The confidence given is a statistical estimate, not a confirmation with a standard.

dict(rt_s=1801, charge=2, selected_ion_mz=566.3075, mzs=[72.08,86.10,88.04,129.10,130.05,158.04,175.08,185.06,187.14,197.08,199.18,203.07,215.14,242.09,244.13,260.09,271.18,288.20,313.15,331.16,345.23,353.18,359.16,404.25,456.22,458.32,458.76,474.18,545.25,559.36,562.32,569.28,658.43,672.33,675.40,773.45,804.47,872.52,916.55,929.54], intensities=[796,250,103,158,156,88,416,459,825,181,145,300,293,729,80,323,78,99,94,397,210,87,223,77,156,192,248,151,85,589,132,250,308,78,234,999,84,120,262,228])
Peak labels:
* 288.20 = y2
* 559.36 = y5
* 658.43 = y6
* 773.45 = y7
* 872.52 = y8
* 929.54 = y9
* 203.07 = b2
* 260.09 = b3
* 359.16 = b4
* 474.18 = b5
* 271.18 = y2-NH3
* 185.06 = b2-H2O
* 88.04 = a1
* 331.16 = a4
* 215.14 = internal TI
* 72.08 = imm. V
* 86.10 = imm. L/I
Candidate: DSGVDVTIGLR
Confidence: 90%
Formula: C47H82N14O18
Theoretical neutral mass: 1130.5932 Da
Matched intensity: 54%
Cleavages seen: 6 of 10
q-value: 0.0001
Taxon: Pseudomonas taiwanensis
Residues whose order the peaks leave open: D1-S2, T7-G9, L10-R11

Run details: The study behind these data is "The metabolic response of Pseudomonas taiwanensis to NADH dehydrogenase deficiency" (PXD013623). The sample originates from Pseudomonas taiwanensis. Cells sampled at OD600 0.5, 2.5 and after glucose depletion; proteins extracted from biomass and prepared for shotgun proteomics by a published protocol; LC-MS on an Agilent 6550 iFunnel Q-TOF. Sample details: strain: VLB120; material: cells. Peptides were produced with trypsin as the protease. Spectra from 6550 iFunnel Q-TOF LC/MS.